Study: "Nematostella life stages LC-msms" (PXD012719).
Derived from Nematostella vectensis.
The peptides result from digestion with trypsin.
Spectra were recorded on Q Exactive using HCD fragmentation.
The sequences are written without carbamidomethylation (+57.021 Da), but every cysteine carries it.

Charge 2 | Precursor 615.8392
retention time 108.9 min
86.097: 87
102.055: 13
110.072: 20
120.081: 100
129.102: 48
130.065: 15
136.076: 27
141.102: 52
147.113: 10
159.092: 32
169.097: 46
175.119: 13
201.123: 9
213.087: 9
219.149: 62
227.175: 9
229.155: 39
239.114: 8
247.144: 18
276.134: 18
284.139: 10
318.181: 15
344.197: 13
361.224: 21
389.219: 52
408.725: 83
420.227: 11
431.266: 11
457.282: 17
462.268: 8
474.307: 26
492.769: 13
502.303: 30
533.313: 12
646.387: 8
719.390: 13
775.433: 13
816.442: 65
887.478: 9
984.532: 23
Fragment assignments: immonium L/I 86.097 | immonium F 120.081 | y1-H2O 129.102 | PA-CO internal 141.102 | y1 147.113 | immonium W 159.092 | PA internal 169.097 | a2 219.149 | b2 247.144 | PW internal 284.139 | b3 344.197 | y6^2 408.725 | y3 420.227 | y8^2 492.769 | y4 533.313 | y5 719.390 | y6 816.442 | y7 887.478 | y8 984.532
Ranking: {"FVPAPWLCIK": "99%"}
Mods: only the fixed ones
Explained intensity: 65%
Protein match: AP-2 complex subunit alpha (NEMVEDRAFT_v1g236331, A7RH33)
Species: Nematostella vectensis
Precursor neutral mass: 1229.664 Da